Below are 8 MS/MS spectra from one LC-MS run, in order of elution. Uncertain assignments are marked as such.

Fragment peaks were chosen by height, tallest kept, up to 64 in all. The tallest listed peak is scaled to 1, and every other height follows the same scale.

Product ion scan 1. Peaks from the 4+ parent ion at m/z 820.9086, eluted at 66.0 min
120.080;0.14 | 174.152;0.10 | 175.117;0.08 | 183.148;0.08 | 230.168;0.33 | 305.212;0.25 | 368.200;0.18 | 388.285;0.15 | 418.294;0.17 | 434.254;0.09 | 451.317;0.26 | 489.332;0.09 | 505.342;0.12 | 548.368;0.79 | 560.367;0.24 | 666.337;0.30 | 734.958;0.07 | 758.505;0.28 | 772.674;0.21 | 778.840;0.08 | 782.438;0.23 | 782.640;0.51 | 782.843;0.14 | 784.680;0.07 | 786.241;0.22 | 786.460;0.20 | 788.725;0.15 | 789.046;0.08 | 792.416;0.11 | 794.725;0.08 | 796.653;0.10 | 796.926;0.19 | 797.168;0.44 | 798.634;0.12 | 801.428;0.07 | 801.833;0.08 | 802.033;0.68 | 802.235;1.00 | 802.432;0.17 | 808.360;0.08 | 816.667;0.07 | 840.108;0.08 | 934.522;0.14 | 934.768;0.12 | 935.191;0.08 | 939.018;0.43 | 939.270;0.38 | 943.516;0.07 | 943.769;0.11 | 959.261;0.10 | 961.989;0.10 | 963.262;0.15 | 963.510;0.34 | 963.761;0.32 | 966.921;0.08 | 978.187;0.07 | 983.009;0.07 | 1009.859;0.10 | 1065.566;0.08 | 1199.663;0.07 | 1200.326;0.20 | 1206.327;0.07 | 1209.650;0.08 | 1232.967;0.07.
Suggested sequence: [TMTpro]-EYS[Phospho]PPYAPSHQQYPPSHATPLPK[TMTpro]
Confidence: 0.65
Next best: [TMTpro]-EYSPPY[Phospho]APSHQQYPPSHATPLPK[TMTpro] [0.10]; [TMTpro]-EYSPPYAPSHQQY[Phospho]PPSHATPLPK[TMTpro] [0.10]; another sequence or form [0.15]
The peaks do not settle the modification site.
Peak labels for the first candidate:
548.368 y2
666.337 b3-H3PO4
758.505 y4
451.317 y1
305.212 intact tag
434.254 b1
966.921 b13²⁺

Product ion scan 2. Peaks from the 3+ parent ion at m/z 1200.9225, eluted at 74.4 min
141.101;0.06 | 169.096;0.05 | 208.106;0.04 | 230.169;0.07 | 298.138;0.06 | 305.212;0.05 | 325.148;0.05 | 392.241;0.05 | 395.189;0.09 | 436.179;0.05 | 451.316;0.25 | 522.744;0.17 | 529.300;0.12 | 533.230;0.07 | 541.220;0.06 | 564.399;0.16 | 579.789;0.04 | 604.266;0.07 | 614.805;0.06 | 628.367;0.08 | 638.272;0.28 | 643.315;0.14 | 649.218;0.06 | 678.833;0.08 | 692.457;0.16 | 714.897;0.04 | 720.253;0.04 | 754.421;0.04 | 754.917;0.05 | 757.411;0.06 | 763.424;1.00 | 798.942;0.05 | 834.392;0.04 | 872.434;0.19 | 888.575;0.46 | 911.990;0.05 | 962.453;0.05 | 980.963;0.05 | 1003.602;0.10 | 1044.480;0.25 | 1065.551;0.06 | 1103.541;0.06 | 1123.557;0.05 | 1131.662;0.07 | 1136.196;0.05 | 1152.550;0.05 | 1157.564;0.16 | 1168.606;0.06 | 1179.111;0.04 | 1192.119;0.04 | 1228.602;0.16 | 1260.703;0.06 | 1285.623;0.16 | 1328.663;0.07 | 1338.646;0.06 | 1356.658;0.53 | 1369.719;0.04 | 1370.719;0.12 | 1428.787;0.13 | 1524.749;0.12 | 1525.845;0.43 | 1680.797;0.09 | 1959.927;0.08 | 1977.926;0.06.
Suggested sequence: [TMTpro]-SHVEDGDIAGAPASS[Phospho]PEAPPAEQDPVQLK[TMTpro]
Confidence: 0.80
Next best: [TMTpro]-SHVEDGDIAGAPAS[Phospho]SPEAPPAEQDPVQLK[TMTpro] [0.20]
The peaks do not settle the modification site.
Peak labels for the first candidate:
763.424 y11²⁺
1356.658 b11
888.575 y5
1525.845 y11
638.272 internal PPAEQD
451.316 y1
1044.480 b7
872.434 b5
522.744 b7²⁺
1285.623 b10
564.399 y2
1157.564 b8
692.457 y3
1228.602 b9
643.315 b10²⁺
1428.787 y10
529.300 b2
1524.749 b13
1003.602 y6
395.189 internal PEAP
1680.797 b15-H3PO4
678.833 b11²⁺
628.367 b3
1328.663 a11
1131.662 y7
1260.703 y8
541.220 internal PAEQD
1977.926 b18-H3PO4
141.101 internal AP-CO
757.411 b4
614.805 b9²⁺
649.218 internal PASS[Phospho]PE
1338.646 b11-H2O
298.138 internal PEA
392.241 b1
169.096 internal AP
754.917 y11-NH3²⁺
911.990 y14²⁺
305.212 intact tag
798.942 y12²⁺
754.421 y11-H2O²⁺
714.897 y10²⁺

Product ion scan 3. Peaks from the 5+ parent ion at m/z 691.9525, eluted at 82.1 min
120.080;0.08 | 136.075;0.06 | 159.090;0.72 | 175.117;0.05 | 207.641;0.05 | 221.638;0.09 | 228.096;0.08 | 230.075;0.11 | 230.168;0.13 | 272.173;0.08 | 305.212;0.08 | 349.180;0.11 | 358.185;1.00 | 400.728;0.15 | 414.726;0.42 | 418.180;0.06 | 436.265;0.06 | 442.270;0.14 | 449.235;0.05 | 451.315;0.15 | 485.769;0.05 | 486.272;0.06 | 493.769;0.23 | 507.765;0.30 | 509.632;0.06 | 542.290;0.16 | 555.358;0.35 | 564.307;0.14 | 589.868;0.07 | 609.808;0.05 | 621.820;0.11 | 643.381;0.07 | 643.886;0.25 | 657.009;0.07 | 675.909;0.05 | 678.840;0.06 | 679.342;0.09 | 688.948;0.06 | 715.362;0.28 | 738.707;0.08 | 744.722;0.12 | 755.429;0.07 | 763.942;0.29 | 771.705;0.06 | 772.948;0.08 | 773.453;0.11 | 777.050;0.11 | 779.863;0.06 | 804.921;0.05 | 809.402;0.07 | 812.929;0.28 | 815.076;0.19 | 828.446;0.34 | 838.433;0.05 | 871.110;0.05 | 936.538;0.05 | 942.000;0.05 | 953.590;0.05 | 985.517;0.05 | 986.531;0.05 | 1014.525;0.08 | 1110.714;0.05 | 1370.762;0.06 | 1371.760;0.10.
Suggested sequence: [TMTpro]-HGTDLWIDNMSSAVPNHS[Phospho]PEK[TMTpro]K[TMTpro]
Confidence: 0.98
Peak labels:
358.185 b4²⁺
159.090 imm. W
414.726 b5²⁺
555.358 y4²⁺
828.446 b5
507.765 b6²⁺
763.942 y8-H3PO4²⁺
812.929 y8²⁺
715.362 b4
542.290 y8³⁺
451.315 y1
442.270 b1
564.307 b7²⁺
230.075 internal DN
349.180 b4-H2O²⁺
777.050 y15³⁺
621.820 b8²⁺
679.342 b9²⁺+i
221.638 b1²⁺
1014.525 b6
305.212 intact tag
738.707 y14³⁺
589.868 y5-H3PO4²⁺
657.009 y12³⁺
678.840 b9²⁺
986.531 a6

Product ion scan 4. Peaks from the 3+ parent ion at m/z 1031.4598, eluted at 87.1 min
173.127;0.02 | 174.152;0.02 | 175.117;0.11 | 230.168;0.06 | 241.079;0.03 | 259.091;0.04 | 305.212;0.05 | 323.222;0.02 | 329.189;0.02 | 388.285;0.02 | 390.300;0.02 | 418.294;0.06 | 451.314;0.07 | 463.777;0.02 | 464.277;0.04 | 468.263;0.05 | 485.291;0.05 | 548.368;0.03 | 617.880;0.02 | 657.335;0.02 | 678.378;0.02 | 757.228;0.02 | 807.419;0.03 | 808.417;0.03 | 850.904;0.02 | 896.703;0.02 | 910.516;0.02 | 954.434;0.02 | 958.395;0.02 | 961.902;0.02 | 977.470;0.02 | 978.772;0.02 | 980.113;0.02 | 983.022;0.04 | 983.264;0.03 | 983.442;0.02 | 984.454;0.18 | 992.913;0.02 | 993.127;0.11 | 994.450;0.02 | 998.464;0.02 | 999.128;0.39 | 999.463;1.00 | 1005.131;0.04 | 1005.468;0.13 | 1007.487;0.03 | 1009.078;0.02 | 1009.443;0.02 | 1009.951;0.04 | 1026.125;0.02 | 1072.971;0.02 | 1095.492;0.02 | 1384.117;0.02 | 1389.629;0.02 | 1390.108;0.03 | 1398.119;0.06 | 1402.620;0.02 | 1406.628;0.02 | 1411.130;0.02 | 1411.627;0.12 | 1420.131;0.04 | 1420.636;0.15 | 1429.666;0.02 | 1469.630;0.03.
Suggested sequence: [TMTpro]-IMEETS[Phospho]GMEEEEEEESIAAVPGRR
Confidence: 0.60
Next best: [TMTpro]-IMEET[Phospho]SGMEEEEEEESIAAVPGRR [0.25]
The peaks do not settle the modification site.
Peak labels for the first candidate:
175.117 y1
418.294 b1
305.212 intact tag
485.291 y4
468.263 y4-NH3
1009.951 y18²⁺+i
808.417 b4+i
807.419 b4
678.378 b3
463.777 y9²⁺
850.904 y15²⁺
1009.443 y18²⁺
390.300 a1
657.335 y12²⁺

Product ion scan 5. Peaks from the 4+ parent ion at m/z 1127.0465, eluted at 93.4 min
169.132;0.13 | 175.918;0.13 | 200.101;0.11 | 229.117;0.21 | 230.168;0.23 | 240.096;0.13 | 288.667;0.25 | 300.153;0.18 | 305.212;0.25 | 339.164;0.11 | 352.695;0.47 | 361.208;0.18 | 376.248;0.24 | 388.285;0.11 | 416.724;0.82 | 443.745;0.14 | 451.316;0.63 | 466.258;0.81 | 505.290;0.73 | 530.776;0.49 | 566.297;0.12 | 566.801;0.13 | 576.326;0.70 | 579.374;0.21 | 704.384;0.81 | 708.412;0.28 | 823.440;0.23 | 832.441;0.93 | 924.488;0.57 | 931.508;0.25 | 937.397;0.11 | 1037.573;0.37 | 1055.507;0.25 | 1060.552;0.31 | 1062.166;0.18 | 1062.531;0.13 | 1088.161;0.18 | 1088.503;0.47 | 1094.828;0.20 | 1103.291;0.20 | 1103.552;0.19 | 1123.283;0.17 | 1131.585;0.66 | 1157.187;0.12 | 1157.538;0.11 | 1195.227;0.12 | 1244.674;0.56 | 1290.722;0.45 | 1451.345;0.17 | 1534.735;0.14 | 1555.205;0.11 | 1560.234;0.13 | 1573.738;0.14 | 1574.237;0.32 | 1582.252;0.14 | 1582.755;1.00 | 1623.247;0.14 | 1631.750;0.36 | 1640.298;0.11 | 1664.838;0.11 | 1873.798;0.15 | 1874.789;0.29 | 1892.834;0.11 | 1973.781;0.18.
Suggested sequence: [TMTpro]-AEAQQVEALPGPS[Phospho]LDQWHRSAGEEEDGPVLTDEQK[TMTpro]
Confidence: 0.50
Next best: [TMTpro]-AEAQQVEALPGPSLDQWHRS[Phospho]AGEEEDGPVLTDEQK[TMTpro] [0.45]
The peaks do not settle the modification site.
Peak labels for the first candidate:
832.441 b5
704.384 b4
505.290 b2
576.326 b3
1131.585 b8
451.316 y1
924.488 y5
1244.674 b9
1290.722 y9
1037.573 y6
1060.552 b7
708.412 y3
305.212 intact tag
931.508 b6
376.248 b1
823.440 y4
579.374 y2
229.117 internal VE
300.153 internal VEA
1582.252 y26-H3PO4²⁺
200.101 internal AQ

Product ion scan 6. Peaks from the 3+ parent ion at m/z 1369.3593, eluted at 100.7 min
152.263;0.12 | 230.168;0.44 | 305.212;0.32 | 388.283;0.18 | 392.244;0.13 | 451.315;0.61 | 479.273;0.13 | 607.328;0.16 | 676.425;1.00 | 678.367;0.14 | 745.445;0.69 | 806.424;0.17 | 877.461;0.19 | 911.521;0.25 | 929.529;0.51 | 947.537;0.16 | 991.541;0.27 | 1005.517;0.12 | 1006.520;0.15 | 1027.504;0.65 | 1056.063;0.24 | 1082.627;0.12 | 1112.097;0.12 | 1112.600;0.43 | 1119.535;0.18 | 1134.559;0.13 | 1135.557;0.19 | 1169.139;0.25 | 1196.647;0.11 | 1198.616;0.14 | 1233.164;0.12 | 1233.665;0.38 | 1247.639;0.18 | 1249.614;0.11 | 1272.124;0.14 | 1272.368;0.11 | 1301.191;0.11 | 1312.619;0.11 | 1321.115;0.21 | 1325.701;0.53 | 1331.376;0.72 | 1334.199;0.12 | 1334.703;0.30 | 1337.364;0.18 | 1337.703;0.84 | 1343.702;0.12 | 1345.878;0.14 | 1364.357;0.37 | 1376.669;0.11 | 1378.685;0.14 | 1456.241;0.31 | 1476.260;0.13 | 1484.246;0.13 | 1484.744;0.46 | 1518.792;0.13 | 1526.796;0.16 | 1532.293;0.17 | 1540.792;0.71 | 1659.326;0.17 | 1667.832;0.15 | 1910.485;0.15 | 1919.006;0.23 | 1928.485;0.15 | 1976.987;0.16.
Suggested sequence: [TMTpro]-SSQAQAQELETK[TMTpro]AELLQSDENGIPSS[Phospho]PQK[TMTpro]
Confidence: 0.98
Peak labels:
676.425 y3
745.445 y4-H3PO4
1027.504 y6
451.315 y1
929.529 y6-H3PO4
305.212 intact tag
877.461 b6
1247.639 b9
806.424 b5
607.328 b3
1006.520 b7+i
678.367 b4
479.273 b2
1134.559 b8
392.244 b1
1005.517 b7
1112.097 b15²⁺

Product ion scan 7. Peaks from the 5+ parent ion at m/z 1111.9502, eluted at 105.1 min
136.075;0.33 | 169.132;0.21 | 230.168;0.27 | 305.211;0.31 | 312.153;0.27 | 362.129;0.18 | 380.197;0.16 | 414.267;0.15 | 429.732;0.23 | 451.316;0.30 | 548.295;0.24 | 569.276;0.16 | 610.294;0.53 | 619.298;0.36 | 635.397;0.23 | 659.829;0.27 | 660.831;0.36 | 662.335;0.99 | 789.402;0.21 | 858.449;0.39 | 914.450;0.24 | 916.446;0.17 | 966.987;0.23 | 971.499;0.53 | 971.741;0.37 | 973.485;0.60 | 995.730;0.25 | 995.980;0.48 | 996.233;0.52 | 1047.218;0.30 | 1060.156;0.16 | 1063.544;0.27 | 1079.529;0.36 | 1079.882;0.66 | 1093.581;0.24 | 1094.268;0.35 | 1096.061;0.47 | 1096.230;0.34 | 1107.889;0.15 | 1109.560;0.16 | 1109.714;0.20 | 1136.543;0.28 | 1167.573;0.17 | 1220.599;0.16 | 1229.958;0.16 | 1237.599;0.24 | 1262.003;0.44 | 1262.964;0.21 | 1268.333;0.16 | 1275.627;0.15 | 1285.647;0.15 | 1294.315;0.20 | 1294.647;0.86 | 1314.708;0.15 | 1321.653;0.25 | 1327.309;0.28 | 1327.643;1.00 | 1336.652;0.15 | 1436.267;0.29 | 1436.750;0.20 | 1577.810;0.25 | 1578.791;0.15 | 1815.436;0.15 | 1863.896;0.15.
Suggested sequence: [TMTpro]-NENPVDYTVQIPPSTTYAIT[Phospho]PMK[TMTpro]RPMEEDGEEK[TMTpro]S[Phospho]PSK[TMTpro]
Confidence: 0.30
Next best: [TMTpro]-NENPVDYTVQIPPS[Phospho]TTYAITPMK[TMTpro]RPMEEDGEEK[TMTpro]S[Phospho]PSK[TMTpro] [0.20]; [TMTpro]-NENPVDYTVQIPPST[Phospho]TYAITPMK[TMTpro]RPMEEDGEEK[TMTpro]S[Phospho]PSK[TMTpro] [0.10]; [TMTpro]-NENPVDYTVQIPPSTT[Phospho]YAITPMK[TMTpro]RPMEEDGEEK[TMTpro]S[Phospho]PSK[TMTpro] [0.05]; another sequence or form [0.35]
The peaks do not settle the modification site.
Peak labels for the first candidate:
662.335 b3
1294.647 y25³⁺
973.485 b6
858.449 b5
136.075 imm. Y
305.211 intact tag
451.316 y1
1136.543 b7
312.153 internal PVD
1577.810 b11
1237.599 b8
548.295 b2
635.397 y3
1336.652 b9

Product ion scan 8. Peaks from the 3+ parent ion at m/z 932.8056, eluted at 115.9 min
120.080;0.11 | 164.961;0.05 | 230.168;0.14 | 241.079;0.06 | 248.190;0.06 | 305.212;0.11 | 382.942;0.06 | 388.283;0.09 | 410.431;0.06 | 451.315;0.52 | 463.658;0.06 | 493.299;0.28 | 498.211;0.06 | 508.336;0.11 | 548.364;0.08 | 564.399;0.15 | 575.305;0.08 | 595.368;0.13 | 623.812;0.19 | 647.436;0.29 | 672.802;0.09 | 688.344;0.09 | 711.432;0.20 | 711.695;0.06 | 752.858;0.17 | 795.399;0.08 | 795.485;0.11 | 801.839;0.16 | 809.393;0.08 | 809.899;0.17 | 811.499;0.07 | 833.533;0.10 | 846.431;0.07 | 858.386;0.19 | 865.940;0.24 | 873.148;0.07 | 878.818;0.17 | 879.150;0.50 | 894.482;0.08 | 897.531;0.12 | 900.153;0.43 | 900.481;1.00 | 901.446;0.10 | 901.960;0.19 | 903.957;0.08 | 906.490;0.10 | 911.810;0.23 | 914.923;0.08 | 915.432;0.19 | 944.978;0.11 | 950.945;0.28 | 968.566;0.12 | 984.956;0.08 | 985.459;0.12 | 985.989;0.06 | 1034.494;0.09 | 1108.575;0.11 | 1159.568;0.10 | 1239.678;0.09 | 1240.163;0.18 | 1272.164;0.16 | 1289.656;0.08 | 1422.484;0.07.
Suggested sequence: [TMTpro]-S[Phospho]NSGRELTDEEILASVM[Oxidation]IK[TMTpro]
Confidence: 0.45
Next best: [TMTpro]-SNS[Phospho]GRELTDEEILASVM[Oxidation]IK[TMTpro] [0.40]; [TMTpro]-SNSGRELT[Phospho]DEEILASVM[Oxidation]IK[TMTpro] [0.15]
The peaks do not settle the modification site.
Peak labels for the first candidate:
900.481 parent-H3PO4³⁺+i
451.315 y1
900.153 parent-H3PO4³⁺
647.436 y3-CH4SO
865.940 b13-H3PO4²⁺
711.432 y3
623.812 b9-H3PO4²⁺
858.386 b12²⁺
752.858 b11-H3PO4²⁺
801.839 b11²⁺
564.399 y2
968.566 y6
897.531 y5
985.459 b15-H2O²⁺+i
944.978 b15-H3PO4²⁺
305.212 intact tag
833.533 y5-CH4SO
1034.494 b16-H2O²⁺
672.802 b9²⁺
809.393 b12-H3PO4²⁺
914.923 b13²⁺
575.305 b3-H3PO4
984.956 b15-H2O²⁺

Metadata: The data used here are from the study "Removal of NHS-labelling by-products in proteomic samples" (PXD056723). Organisms in this study: Homo sapiens and Bos taurus. Tryptic digests labelled with TMTpro, quenched/treated with Tris, hydroxylamine or methylamine (or methanol, ammonium hydroxide for protein mix, 3 h); channels pooled and phosphopeptides enriched with magnetic Zr IMAC beads; LC-MS/MS on Orbitrap Ascend. Experimental condition: strain: Expi293; material: cell line tryptic peptides; treatment: pooled quench conditions; extract: phosphopeptide enriched (Zr IMAC); pooled channels: Tris, hydroxylamine, methylamine quench. Protein cleavage by trypsin. Tandem mass spectra were obtained on Orbitrap Ascend by means of HCD fragmentation.